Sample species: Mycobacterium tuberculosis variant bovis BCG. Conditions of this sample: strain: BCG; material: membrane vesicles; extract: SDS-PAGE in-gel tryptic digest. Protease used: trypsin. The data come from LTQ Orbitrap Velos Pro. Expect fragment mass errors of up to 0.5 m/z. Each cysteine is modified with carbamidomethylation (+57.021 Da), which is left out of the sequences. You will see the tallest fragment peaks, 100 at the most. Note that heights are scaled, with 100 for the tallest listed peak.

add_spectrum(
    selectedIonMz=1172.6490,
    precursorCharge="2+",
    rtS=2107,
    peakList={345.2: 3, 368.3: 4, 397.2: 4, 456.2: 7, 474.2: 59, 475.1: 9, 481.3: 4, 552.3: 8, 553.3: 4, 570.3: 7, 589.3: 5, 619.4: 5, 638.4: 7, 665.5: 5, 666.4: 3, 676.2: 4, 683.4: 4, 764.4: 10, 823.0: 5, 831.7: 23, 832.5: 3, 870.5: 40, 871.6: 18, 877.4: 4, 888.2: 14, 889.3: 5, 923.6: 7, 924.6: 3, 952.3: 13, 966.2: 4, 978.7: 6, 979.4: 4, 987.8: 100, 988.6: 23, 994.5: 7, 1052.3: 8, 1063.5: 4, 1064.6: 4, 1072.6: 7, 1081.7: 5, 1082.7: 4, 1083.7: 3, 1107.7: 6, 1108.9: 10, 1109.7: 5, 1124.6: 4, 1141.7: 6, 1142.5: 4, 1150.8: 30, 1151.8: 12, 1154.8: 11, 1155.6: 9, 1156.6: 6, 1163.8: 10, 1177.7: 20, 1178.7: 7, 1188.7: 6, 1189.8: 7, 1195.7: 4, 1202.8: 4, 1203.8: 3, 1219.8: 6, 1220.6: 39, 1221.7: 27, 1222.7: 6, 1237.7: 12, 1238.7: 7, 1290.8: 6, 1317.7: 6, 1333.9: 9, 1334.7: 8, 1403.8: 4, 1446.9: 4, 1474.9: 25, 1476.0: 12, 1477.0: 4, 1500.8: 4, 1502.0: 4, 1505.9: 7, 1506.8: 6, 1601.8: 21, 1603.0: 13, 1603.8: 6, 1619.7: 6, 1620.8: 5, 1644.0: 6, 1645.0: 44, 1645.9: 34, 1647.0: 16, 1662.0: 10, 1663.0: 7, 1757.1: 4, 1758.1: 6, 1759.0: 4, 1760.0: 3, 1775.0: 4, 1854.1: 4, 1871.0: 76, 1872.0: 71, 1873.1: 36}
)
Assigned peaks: {"y3+": 345.2, "y4+": 474.2, "y5+": 589.3, "y8+": 870.5, "y12+": 1237.7, "y12++": 619.4, "y16+": 1662.0, "y16++": 831.7, "y17+": 1775.0, "y17++": 888.2, "y18++": 923.6, "y19++": 952.3, "y20++": 987.8, "y21++": 1052.3, "y22++": 1108.9, "b7+": 570.3, "b8+": 683.4, "b11+": 994.5, "b12+": 1107.7, "b16+": 1474.9, "b20+": 1871.0, "y4-H2O+": 456.2, "y12-NH3+": 1220.6, "y16-H2O+": 1644.0, "y16-NH3+": 1645.0, "y17-H2O+": 1757.1, "y17-NH3+": 1758.1, "b6-H2O+": 481.3, "b7-H2O+": 552.3, "b8-H2O+": 665.5, "b20-NH3+": 1854.1, "a15+": 1290.8, "parent-H2O++": 1163.8, "y4+ isotope": 475.1, "y8+ isotope": 871.6, "y12-NH3+ isotope": 1221.7, "y12+ isotope": 1238.7, "b16+ isotope": 1476.0, "y16-NH3+ isotope": 1645.9, "y16+ isotope": 1663.0, "y17-NH3+ isotope": 1759.0, "b20+ isotope": 1872.0}
Suggested sequence: GALEAGALPTLLPGGRPLADEVAR (99%)
Intensity explained: 64%
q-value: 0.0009
Protein match: NADH-quinone oxidoreductase subunit G (nuoG, P9WIV9)
Location: 511-534
Organism: Mycobacterium tuberculosis
Measured neutral mass: 2343.283 Da
Order not fixed by the main ion series: G1-A2, P9-L11, P13-R16, P17-A19, V22-R24